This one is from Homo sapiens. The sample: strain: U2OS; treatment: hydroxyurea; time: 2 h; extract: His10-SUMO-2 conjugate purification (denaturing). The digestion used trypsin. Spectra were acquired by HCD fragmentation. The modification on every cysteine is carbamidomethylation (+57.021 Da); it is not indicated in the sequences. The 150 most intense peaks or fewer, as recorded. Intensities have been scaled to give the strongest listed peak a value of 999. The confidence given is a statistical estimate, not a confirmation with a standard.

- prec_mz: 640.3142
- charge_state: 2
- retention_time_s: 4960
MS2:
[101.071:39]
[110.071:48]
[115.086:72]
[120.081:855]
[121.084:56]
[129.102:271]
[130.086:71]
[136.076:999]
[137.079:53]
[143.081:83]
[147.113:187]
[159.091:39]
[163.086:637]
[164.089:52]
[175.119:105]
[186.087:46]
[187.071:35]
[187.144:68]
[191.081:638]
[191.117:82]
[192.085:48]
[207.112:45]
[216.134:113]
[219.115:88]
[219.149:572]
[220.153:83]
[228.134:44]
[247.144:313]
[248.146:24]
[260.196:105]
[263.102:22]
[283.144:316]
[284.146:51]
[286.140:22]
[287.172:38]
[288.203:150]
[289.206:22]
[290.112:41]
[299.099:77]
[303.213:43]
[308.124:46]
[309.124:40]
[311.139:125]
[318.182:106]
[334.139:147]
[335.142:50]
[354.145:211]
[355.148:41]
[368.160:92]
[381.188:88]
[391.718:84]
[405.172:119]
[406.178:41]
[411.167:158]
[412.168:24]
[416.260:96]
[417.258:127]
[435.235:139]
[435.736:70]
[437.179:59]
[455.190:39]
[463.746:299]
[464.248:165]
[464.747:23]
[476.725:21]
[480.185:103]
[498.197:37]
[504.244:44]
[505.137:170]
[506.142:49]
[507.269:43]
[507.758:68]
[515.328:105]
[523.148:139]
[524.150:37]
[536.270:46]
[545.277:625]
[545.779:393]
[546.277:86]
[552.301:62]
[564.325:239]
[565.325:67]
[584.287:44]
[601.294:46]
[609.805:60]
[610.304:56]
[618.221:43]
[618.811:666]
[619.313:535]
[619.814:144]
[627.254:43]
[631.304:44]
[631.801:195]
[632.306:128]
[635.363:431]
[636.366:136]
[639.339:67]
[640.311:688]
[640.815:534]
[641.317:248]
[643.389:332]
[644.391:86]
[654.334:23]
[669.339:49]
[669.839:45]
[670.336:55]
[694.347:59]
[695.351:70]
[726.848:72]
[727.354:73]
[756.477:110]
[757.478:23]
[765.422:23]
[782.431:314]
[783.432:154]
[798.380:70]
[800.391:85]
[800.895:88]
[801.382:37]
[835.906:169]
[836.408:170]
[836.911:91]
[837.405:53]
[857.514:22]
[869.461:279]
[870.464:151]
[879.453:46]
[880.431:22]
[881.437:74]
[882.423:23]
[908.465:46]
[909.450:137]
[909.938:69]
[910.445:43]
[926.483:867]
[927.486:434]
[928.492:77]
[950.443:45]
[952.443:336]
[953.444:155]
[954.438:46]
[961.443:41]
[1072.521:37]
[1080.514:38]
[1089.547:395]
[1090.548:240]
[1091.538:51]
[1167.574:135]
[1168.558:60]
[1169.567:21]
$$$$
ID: [Carbamyl]-FYGSFAFNRK
Probability correct: 0.99
Elemental formula: C61H82N16O15
Calculated monoisotopic mass: 1278.6146 Da
Error: -0.6 ppm
Bond coverage: 9 of 9
Taxon: Homo sapiens
Observed mass: 1278.614 Da
Order not fixed by the main ion series: none
Identified fragments: F immonium at 120.081; F immonium isotope at 121.084; y1-H2O at 129.102; y1-NH3 at 130.086; Y immonium at 136.076; Y immonium isotope at 137.079; y1 at 147.113; a1 at 163.086; a1 isotope at 164.089; b1 at 191.081; FA-CO internal at 191.117; b1 isotope at 192.085; FA internal at 219.115; YGS-H2O internal at 290.112; y2 at 303.213; YGS internal at 308.124; y5^2 at 318.182; b2 at 354.145; b2 isotope at 355.148; y6^2 at 391.718; b3 at 411.167; b3 isotope at 412.168; y3 at 417.258; y7^2 at 435.235; y7^2 isotope at 435.736; YGSF internal at 455.190; y8^2 at 463.746; y8^2 isotope at 464.248; y8^2 2nd isotope at 464.747; b4-H2O at 480.185; b4 at 498.197; y9-H2O^2 at 536.270; y9^2 at 545.277; y9^2 isotope at 545.779; y9^2 2nd isotope at 546.277; y4 at 564.325; y4 isotope at 565.325; b5-H2O at 627.254; prec-H2O^2 at 631.304; prec-NH3^2 at 631.801; prec-NH3^2 isotope at 632.306; y5 at 635.363; y5 isotope at 636.366; prec^2 at 640.311; prec^2 isotope at 640.815; prec^2 2nd isotope at 641.317; y6 at 782.431; y6 isotope at 783.432; y7 at 869.461; y7 isotope at 870.464; y8-H2O at 908.465; y8-NH3 at 909.450; y8-NH3 isotope at 910.445; y8 at 926.483; y8 isotope at 927.486; y8 2nd isotope at 928.492; y9-NH3 at 1072.521; y9 at 1089.547; y9 isotope at 1090.548